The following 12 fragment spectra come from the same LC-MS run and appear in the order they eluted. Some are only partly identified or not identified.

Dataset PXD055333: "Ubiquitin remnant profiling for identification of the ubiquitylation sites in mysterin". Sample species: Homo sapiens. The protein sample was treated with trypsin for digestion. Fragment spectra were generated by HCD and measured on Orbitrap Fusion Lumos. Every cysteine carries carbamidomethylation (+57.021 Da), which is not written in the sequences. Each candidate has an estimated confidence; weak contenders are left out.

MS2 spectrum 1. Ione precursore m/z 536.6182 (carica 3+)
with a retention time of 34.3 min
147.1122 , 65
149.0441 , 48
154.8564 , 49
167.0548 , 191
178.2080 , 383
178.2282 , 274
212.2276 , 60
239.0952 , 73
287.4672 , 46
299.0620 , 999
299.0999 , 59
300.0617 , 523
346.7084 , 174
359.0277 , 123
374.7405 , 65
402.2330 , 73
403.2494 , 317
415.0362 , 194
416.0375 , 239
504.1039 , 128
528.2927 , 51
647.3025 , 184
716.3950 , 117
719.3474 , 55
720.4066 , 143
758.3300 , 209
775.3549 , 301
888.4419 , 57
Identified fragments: 147.1122: y1 +K; 647.3025: y5; 775.3549: y6 +Q; 888.4419: y7 +I; 720.4066: b5; 758.3300: y6-NH3
Matches:
- K[GG]VSKYIQEQNEK | 0.55
- KVSK[GG]YIQEQNEK | 0.35
These differ only in where the modification sits.

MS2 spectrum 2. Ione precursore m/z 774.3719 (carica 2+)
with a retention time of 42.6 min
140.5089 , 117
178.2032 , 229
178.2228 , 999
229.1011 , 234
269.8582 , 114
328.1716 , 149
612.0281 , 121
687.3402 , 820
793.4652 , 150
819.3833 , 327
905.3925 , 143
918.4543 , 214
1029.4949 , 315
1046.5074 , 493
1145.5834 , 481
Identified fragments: 819.3833: y6; 918.4543: y7 +V; 1046.5074: y8 +Q; 1145.5834: y9 +V; 687.3402: y11++ +PM; 1029.4949: y8-NH3; 229.1011: internal-PM; 328.1716: internal-PMV
Matches:
- SSPMVQVDEK[GG]GEK | 0.75
- SSPMVQVDEKGEK[GG] | 0.15
These differ only in where the modification sits.

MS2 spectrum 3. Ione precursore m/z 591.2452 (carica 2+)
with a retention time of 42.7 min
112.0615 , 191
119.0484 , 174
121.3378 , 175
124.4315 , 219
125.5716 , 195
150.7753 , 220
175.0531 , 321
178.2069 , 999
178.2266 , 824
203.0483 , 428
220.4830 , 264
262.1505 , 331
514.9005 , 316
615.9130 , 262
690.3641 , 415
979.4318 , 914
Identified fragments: 262.1505: y2 +SR; 690.3641: y4 +K[GG]W; 979.4318: y6 +CE; 203.0483: b1 +[Acetyl]-C; 175.0531: a1
Matches:
- [Acetyl]-CCEK[GG]WSR | 0.95

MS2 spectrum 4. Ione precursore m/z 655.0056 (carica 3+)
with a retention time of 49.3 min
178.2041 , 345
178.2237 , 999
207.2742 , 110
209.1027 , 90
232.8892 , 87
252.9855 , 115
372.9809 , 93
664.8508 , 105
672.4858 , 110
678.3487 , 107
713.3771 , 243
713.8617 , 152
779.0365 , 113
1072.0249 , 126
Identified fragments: 664.8508: y11++; 713.3771: y12++ +P; 209.1027: b2 +AH
Matches:
- AHLSEPPPGK[GG]EGPLTYR | 0.60
- other | 0.40

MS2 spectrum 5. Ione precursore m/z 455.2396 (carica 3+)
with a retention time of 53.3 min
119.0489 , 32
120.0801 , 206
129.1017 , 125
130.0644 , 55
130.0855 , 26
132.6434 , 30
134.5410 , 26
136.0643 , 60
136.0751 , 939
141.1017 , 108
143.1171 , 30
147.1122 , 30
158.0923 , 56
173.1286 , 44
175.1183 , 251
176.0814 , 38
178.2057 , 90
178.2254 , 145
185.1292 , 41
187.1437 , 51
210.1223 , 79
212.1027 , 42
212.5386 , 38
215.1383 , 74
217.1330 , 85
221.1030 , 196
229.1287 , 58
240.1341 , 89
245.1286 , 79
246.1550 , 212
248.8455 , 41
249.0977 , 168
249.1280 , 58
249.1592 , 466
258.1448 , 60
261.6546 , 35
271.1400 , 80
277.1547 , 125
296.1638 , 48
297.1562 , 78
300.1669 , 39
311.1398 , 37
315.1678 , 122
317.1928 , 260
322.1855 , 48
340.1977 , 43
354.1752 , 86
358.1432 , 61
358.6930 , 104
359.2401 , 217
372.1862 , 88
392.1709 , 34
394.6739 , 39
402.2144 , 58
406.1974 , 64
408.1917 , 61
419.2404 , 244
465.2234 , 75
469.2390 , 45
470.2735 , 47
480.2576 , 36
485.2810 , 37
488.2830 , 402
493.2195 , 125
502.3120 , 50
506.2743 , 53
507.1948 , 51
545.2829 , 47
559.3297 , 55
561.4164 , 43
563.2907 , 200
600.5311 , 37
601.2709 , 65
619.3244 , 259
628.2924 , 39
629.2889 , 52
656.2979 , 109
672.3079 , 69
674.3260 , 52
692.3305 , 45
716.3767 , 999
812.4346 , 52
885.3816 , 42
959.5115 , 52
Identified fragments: 175.1183: y1 +R; 246.1550: y2 +A; 359.2401: y3 +I; 488.2830: y4 +E; 619.3244: y5 +M; 716.3767: y6 +P; 358.6930: y6++; 277.1547: b2 +YL; 406.1974: b3 +E; 158.0923: y1-NH3; 229.1287: y2-NH3; 470.2735: y4-H2O; 249.1592: a2; 185.1292: internal-IA; 340.1977: internal-K[GG]P; 354.1752: internal-EK[GG]-H2O; 358.1432: internal-PME; 372.1862: internal-EK[GG]; 469.2390: internal-EK[GG]P; 136.0751: Y immonium
Matches:
- YLEK[GG]PMEIAR | 0.99

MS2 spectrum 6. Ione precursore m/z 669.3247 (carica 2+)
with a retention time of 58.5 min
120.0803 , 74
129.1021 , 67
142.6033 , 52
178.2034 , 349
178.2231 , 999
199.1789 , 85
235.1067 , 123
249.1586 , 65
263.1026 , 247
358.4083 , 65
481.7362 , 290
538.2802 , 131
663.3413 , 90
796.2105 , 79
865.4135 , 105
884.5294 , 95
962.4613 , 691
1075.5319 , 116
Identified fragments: 865.4135: y6; 962.4613: y7 +P; 481.7362: y7++; 1075.5319: y8 +L; 538.2802: y8++; 263.1026: b2 +FD; 129.1021: y1-H2O; 235.1067: a2; 120.0803: F immonium
Matches:
- FDLPDMK[GG]ETK | 0.80
- FDLPDMKETK[GG] | 0.10
These differ only in where the modification sits.

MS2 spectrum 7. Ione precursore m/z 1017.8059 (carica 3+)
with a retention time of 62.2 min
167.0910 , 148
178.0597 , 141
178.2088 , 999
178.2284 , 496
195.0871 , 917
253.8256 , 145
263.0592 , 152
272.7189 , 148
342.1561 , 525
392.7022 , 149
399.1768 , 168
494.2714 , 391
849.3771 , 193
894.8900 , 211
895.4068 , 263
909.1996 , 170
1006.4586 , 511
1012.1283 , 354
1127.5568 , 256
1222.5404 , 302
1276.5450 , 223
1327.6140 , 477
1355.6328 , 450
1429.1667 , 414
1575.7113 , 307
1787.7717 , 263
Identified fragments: 494.2714: y4; 1276.5450: y12; 1575.7113: y14 +GK[GG]; 1787.7717: y16 +PD; 1355.6328: y25++; 1429.1667: y26++ +F; 195.0871: b2 +GH; 342.1561: b3 +F; 399.1768: b4 +G; 1127.5568: b11; 167.0910: a2; 1012.1283: parent-NH3+++
Matches:
- GHFGPINSVAFHPDGK[GG]SYSSGGEDGYVR | 0.90

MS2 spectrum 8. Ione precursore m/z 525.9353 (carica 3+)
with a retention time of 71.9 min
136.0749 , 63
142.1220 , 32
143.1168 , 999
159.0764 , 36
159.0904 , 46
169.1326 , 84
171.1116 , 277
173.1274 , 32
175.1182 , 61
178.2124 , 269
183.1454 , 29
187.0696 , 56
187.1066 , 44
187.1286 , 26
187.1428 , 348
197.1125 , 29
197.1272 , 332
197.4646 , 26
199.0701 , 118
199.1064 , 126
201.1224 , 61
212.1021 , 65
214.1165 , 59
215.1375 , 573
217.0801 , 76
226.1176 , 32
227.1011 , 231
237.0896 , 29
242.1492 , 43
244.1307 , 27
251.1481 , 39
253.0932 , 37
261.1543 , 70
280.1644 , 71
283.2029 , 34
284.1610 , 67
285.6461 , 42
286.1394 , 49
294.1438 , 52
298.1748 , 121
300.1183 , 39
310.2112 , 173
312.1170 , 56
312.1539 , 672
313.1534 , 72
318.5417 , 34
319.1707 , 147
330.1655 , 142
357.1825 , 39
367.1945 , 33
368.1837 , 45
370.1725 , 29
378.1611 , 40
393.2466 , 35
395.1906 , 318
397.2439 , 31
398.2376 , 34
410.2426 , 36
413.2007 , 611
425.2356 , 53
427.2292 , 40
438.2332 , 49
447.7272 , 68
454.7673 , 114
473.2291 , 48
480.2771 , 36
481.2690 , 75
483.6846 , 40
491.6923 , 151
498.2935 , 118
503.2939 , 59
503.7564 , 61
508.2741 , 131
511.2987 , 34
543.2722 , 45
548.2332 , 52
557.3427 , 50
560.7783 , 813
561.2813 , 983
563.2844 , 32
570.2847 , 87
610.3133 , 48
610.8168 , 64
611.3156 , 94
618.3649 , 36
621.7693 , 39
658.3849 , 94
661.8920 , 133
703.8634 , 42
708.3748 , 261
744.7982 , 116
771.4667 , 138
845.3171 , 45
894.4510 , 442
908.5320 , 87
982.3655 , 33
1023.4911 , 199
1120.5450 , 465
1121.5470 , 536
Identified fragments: 175.1182: y1 +R; 319.1707: y3 +GS; 708.3748: y5 +FK[GG]; 894.4510: y6 +W; 447.7272: y6++; 1023.4911: y7 +E; 1120.5450: y8 +P; 560.7783: y8++; 610.3133: y9++ +V; 171.1116: b2 +GI; 242.1492: b3 +A; 438.2332: b5-H2O; 143.1168: a2; 286.1394: internal-ADV; 312.1539: internal-DVP; 159.0904: W immonium; 561.2813: y8++ M+1; 610.8168: y9++ M+1; 611.3156: y9++ M+2; 1121.5470: y8 M+1
Matches:
- GIADVPEWFK[GG]GSR | 0.99

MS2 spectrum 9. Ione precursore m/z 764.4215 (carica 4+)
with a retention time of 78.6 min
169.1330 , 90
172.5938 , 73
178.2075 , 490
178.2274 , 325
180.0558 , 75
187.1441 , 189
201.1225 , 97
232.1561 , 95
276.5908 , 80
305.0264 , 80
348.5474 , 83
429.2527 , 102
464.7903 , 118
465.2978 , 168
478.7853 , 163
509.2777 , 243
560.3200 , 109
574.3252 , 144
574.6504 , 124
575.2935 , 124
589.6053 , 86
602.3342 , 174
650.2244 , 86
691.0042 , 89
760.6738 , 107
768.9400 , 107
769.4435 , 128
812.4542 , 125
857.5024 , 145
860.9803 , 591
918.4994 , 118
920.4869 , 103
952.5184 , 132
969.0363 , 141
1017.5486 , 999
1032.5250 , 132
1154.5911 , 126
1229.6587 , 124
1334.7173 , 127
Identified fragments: 920.4869: y8; 1017.5486: y9 +P; 509.2777: y9++; 1154.5911: y10 +H; 768.9400: y14++; 812.4542: y15++ +S; 860.9803: y16++ +P; 574.3252: y16+++; 201.1225: b2 +LS; 857.5024: b8; 429.2527: b8++; 478.7853: b9++ +V; 560.3200: b10++ +Y; 1334.7173: b12 +TN; 769.4435: y14++ M+1
Matches:
- LSVLHIHGVYTNPSGIVLHPAGYQNVLR | 0.90

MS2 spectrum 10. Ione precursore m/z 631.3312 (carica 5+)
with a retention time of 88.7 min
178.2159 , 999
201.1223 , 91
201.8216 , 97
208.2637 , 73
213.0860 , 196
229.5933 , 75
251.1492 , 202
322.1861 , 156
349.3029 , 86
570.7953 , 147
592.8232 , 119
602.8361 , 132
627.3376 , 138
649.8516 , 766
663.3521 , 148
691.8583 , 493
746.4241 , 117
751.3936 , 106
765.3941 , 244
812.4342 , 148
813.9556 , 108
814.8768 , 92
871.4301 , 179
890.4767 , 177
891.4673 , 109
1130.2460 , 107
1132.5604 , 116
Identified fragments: 649.8516: y10++; 812.4342: y13++ +PDI; 251.1492: b2 +LH; 322.1861: b3 +A; 570.7953: b10++; 627.3376: b11++ +I; 691.8583: b12++ +E; 765.3941: b13++ +F; 871.4301: b15++ +PD; 213.0860: internal-DP
Matches:
- LHAIIDPNHEIEFPDIPEK[GG]DLQDVLK | 0.65
- LHAIIDPNHEIEFPDIPEKDLQDVLK[GG] | 0.25
These differ only in where the modification sits.

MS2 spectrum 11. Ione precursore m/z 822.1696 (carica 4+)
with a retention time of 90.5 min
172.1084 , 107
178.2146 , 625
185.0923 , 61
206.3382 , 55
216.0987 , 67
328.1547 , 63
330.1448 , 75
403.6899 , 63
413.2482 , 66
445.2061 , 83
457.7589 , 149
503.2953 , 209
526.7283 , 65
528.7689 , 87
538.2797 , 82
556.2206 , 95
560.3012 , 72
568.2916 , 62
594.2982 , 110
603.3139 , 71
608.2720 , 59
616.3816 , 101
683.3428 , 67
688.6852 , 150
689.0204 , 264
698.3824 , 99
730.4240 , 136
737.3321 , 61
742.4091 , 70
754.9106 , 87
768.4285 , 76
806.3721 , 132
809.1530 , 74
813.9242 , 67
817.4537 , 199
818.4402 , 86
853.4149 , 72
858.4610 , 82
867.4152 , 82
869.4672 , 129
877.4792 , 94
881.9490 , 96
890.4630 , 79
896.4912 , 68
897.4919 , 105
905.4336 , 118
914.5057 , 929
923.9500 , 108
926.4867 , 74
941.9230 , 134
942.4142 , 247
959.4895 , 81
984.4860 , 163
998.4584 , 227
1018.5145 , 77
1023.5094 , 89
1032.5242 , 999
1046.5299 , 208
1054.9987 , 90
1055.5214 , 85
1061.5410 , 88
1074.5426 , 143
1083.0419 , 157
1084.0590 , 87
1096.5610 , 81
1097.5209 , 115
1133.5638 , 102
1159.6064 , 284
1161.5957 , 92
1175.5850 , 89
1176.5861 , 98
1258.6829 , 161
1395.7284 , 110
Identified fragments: 768.4285: y7; 1046.5299: y9 +YD; 1159.6064: y10 +I; 1258.6829: y11 +V; 1395.7284: y12 +H; 698.3824: y12++; 754.9106: y13++ +L; 926.4867: y16++ +DLD; 1032.5242: y18++ +PD; 688.6852: y18+++; 1083.0419: y19++ +T; 1133.5638: y20++ +T; 1023.5094: b26+++; 1074.5426: y19-NH3++; 330.1448: b3-NH3; 1055.5214: b18-NH3++; 172.1084: a2; 413.2482: internal-AK[GG]V; 689.0204: y18+++ M+1
Matches:
- QAFAK[GG]VFNTTPDDLDLHVIYDVSHNIAK | 0.90

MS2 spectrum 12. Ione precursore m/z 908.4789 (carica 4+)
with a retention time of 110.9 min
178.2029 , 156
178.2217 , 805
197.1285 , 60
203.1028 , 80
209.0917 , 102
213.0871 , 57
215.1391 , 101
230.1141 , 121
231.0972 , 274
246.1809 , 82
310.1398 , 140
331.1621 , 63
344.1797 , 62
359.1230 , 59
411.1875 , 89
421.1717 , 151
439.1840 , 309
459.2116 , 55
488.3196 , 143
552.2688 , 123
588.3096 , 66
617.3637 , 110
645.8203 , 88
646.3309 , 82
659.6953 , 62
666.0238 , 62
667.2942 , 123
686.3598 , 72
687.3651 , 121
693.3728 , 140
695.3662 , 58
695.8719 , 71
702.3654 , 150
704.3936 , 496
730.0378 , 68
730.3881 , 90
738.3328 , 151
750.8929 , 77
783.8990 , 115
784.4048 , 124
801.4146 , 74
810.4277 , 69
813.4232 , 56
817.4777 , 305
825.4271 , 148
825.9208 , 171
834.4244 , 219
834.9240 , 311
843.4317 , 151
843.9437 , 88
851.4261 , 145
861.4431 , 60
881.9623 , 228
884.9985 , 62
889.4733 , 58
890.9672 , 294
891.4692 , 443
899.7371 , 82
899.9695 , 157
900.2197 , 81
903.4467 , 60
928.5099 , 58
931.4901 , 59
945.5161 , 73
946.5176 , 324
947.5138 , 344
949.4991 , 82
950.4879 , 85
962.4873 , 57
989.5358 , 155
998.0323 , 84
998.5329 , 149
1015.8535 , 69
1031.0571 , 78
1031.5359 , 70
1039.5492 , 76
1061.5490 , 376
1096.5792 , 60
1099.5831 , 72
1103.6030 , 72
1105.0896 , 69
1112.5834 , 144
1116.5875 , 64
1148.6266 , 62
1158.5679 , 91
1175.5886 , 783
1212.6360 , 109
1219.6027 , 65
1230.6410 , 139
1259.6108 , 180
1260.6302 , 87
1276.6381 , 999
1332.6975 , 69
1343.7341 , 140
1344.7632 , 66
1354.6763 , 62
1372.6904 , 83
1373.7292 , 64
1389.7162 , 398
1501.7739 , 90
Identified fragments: 246.1809: y2 +VK; 488.3196: y3 +K[GG]; 617.3637: y4 +E; 704.3936: y5 +S; 817.4777: y6 +L; 946.5176: y7 +E; 1061.5490: y8 +D; 1175.5886: y9 +N; 1276.6381: y10 +T; 1389.7162: y11 +L; 695.3662: y11++; 1230.6410: y20++; 1332.6975: y22++ +FG; 843.4317: b15++; 899.9695: b16++ +I; 687.3651: y5-NH3; 928.5099: y7-H2O; 1158.5679: y9-NH3; 1259.6108: y10-NH3; 1372.6904: y11-NH3; 686.3598: y11-H2O++; 1373.7292: y23-NH3++; 209.0917: b2-NH3; 310.1398: b3-NH3; 439.1840: b4-NH3; 552.2688: b5-NH3; 667.2942: b6-NH3; 738.3328: b7-NH3; 949.4991: b9-H2O; 950.4879: b9-NH3; 1096.5792: b10-H2O; 645.8203: b12-H2O++; 702.3654: b13-H2O++; 783.8990: b14-H2O++; 834.4244: b15-H2O++; 834.9240: b15-NH3++; 890.9672: b16-H2O++; 891.4692: b16-NH3++; 947.5138: b17-H2O++; 998.0323: b18-H2O++; 998.5329: b18-NH3++; 1112.5834: b20-H2O++; 197.1285: internal-TI-H2O; 203.1028: internal-TT; 213.0871: internal-TE-H2O; 215.1391: internal-TI; 230.1141: internal-TQ; 231.0972: internal-TE; 331.1621: internal-TTQ; 344.1797: internal-TEL; 459.2116: internal-TELD; 695.8719: y11++ M+1; 784.4048: b14-H2O++ M+1
Matches:
- QPTELDALVFGHLYTILTTQLTNDELSEK[GG]VK | 0.85
- other | 0.15